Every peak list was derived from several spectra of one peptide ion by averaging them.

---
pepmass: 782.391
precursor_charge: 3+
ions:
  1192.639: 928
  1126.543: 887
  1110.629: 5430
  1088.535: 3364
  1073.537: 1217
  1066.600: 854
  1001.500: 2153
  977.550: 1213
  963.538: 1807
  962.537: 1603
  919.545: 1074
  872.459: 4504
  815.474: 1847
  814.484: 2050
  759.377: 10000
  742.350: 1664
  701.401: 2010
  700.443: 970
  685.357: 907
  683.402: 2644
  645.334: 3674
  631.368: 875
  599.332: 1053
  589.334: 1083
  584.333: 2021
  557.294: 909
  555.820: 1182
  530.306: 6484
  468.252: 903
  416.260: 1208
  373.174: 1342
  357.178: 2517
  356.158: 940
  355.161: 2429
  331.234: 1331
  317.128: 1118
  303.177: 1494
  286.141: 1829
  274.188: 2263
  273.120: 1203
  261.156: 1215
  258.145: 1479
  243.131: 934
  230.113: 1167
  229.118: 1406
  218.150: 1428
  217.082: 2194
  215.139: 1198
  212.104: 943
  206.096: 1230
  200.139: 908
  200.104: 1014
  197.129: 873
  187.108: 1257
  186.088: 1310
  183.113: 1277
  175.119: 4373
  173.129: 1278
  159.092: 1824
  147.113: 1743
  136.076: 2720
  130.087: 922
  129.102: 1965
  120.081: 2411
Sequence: DGISLAQTTEGALSEINN(+0.98)NLQR
Match probability: 0.90
Could also be: DGISLAQTTEGALSEINNN(+0.98)LQR 0.10
Formula: C96H161N29O39 | Calculated monoisotopic mass: 2344.1506 Da | Matched intensity: 50% | Order taken from the database: D1-I3, L5-A6, T8-L13
Annotated peaks for the leading candidate:
175.119,y1
200.104,AQ internal
212.104,QT-H2O internal
215.139,EI-CO internal
217.082,SE internal
230.113,QT internal
243.131,EI internal
258.145,a3
286.141,b3
303.177,y2
355.161,b4-H2O
356.158,b4-H2O iso1
357.178,EIN internal
373.174,b4
416.260,y3
468.252,b5-H2O
530.306,y4
557.294,b6
645.334,y5
685.357,b7
742.350,y6-NH3
759.377,y6
872.459,y7
1001.500,y8
1088.535,y9
1126.543,b12-H2O

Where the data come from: Derived from Escherichia coli. Precursor fragmentation: HCD.